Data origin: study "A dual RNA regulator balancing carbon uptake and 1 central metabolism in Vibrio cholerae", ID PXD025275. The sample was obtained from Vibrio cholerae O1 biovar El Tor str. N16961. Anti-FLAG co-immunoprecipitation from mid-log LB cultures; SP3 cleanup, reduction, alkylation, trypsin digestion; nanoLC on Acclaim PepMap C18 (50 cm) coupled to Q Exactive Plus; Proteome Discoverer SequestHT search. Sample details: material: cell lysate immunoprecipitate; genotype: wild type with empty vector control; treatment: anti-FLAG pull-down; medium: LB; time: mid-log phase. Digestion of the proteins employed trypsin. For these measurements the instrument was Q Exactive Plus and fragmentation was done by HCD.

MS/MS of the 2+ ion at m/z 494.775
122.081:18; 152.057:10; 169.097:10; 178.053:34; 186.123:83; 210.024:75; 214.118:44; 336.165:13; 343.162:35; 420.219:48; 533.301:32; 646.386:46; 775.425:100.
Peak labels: {"420.219": "y4", "533.301": "y5 +L", "646.386": "y6 +L", "775.425": "y7 +E", "214.118": "b2 +NV", "343.162": "b3 +E", "186.123": "a2"}
Plausible peptides:
  NVELLGSTR	99%
Explained intensity: 71% | Cleavages seen: 4 of 8 | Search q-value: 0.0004 | Protein match: Glutamate racemase (murI, Q9KVI7) | Residues: 140-148 | Protein's organism: Vibrio cholerae | Residues whose order the peaks leave open: N1-V2, G6-R9